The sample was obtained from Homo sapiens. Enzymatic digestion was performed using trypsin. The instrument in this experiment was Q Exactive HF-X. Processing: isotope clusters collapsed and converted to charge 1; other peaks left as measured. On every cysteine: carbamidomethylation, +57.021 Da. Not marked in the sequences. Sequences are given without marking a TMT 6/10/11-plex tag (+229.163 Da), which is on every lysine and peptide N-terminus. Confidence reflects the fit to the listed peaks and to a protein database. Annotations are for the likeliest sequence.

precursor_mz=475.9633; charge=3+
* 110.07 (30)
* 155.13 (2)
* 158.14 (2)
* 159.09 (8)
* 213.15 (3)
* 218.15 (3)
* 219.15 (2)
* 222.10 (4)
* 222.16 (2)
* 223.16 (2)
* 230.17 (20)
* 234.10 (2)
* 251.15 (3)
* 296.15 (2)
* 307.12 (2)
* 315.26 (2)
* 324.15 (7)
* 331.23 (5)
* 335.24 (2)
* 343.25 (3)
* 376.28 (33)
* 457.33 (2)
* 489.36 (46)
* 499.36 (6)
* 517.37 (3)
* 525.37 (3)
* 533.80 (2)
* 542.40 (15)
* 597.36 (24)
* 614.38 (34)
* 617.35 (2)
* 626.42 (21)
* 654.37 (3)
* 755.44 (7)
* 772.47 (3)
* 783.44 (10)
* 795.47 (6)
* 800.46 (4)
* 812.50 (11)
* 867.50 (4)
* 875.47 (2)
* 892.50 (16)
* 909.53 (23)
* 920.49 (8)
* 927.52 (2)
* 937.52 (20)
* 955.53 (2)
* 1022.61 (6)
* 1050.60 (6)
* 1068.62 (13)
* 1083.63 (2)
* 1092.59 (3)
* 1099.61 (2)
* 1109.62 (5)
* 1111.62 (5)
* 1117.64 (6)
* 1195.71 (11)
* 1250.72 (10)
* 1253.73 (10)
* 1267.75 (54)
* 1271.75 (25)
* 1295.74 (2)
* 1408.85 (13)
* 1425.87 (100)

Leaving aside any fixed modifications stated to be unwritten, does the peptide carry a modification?
Modifications to report: none.

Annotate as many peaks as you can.
y1 +K	376.28
y2 +L	489.36
y3 +H	626.42
y4 +W	812.50
y5 +D	927.52
y6 +R	1083.63
b1 +I	343.25
b2 +R	499.36
b3 +D	614.38
b4 +W	800.46
b5 +H	937.52
b6 +L	1050.60
y4-NH3	795.47
y6-NH3++	533.80
b3-NH3	597.36
b4-NH3	783.44
b5-NH3	920.49
a1	315.26
a4	772.47
a5	909.53
a6	1022.61
parent	1425.87
internal HL-CO	223.16
internal HL	251.15
internal WH-CO	296.15
internal WH	324.15
H immonium	110.07
W immonium	159.09
whole tag	230.17

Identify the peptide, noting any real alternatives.
IRDWHLK (prob. 0.99)

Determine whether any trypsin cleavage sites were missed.
1 (after R2).

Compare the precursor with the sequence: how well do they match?
Error +1.6 ppm vs. calculated m/z 475.9625.

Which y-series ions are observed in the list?
y1, y2, y3, y4, y5 and y6.